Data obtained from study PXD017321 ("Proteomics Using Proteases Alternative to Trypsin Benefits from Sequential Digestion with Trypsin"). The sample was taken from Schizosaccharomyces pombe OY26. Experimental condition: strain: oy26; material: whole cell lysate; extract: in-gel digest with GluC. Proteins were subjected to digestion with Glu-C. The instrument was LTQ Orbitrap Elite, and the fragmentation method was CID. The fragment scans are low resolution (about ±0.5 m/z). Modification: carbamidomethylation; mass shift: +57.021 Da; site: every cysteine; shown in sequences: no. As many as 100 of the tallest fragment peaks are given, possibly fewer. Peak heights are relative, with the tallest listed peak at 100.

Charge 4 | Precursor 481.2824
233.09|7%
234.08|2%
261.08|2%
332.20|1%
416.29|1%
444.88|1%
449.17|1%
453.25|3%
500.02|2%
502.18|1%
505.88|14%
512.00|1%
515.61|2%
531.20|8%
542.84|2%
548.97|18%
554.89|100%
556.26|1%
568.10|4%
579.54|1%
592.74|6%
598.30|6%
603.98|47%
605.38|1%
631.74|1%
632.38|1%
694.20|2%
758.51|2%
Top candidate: LFASLKKSASQKKSAAKE
Reliability: 90%
Close rivals: none close
Mods: none; Calculated monoisotopic mass: 1921.0997 Da; Precursor mass error: +0.4 ppm; Share of listed intensity explained: 70%; Backbone bonds with an ion: 4 of 17; Taxon: Schizosaccharomyces pombe; Measured neutral mass: 1921.100 Da
Assignments: a2 = 233.09, b2 = 261.08, y15 3+ = 531.20, y16 3+ = 554.89, y11 2+ = 568.10, y17 3+ = 603.98